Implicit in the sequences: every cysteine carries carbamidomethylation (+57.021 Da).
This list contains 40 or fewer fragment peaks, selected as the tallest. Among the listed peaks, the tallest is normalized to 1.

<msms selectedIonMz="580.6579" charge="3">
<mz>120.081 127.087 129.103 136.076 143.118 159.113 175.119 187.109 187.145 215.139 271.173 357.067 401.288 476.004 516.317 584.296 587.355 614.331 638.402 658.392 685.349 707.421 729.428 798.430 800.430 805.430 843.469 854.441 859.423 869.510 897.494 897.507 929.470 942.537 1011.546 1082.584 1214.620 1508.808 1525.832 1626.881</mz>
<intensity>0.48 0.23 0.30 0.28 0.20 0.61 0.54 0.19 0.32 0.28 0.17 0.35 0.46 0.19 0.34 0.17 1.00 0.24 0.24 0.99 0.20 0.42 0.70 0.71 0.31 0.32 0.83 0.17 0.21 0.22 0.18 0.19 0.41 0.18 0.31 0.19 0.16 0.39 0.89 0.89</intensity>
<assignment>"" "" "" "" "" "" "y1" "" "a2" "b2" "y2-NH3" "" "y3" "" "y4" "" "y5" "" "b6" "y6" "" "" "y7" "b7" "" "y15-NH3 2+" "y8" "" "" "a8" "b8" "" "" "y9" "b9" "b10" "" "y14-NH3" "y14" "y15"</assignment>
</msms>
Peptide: LTGRPICVNAAADILR
Posterior probability: 0.99
Modified residues: only the fixed ones | Chemical formula: C74H130N24O22S | Error: +0.4 ppm | Matched intensity: 66% | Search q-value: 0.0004 | Stretches of unproven order: G3-I6

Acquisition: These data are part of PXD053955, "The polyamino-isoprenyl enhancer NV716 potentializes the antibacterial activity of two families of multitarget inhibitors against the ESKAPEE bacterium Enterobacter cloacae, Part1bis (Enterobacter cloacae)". The sample originates from Enterobacter cloacae. The peptides come from proteins digested with trypsin. Instrument | Q Exactive Plus. These are deconvoluted peaks, so an ion of higher charge, the precursor included, can appear at its 1+ m/z.